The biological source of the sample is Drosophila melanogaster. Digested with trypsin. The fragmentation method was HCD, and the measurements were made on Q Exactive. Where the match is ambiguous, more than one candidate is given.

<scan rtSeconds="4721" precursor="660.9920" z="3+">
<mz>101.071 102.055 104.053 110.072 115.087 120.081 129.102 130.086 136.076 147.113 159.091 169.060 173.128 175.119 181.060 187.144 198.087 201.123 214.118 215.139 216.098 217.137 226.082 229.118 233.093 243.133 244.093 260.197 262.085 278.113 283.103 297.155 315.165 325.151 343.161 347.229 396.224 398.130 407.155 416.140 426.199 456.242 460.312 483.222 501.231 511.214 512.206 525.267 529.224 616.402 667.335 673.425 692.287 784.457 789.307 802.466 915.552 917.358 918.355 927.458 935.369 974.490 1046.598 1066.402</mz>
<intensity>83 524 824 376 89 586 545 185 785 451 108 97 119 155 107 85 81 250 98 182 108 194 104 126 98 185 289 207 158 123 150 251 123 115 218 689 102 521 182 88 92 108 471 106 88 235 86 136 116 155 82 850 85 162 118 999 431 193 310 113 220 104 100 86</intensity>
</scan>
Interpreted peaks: a1 102.055 | M immonium 104.053 | y1-H2O 129.102 | y1-NH3 130.086 | Y immonium 136.076 | y1 147.113 | b2-H2O 169.060 | int(IS-CO) 173.128 | int(IS) 201.123 | int(GGV) 214.118 | int(IE-CO) 215.139 | int(NE-CO) 216.098 | int(NE-H2O) 226.082 | int(DL) 229.118 | int(IE) 243.133 | int(NE) 244.093 | y2 260.197 | int(YN) 278.113 | b3-H2O 283.103 | int(NDL) 343.161 | y3 347.229 | b4-H2O 398.130 | int(YNE) 407.155 | b4 416.140 | y4 460.312 | a5 501.231 | b5-H2O 511.214 | b5 529.224 | y6 616.402 | y7 673.425 | b6 692.287 | y8-H2O 784.457 | b7-NH3 789.307 | y8 802.466 | y9 915.552 | b8-H2O 917.358 | b8-NH3 918.355 | b8 935.369 | y10 1046.598
Top hit: EGNDLYNEMIEGGVISLK 0.99
Mods: none
Bond coverage: 12 of 17
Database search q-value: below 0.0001
Precursor neutral mass: 1979.954 Da
Residues whose order the peaks leave open: E1-D4, N7-E8, G13-V14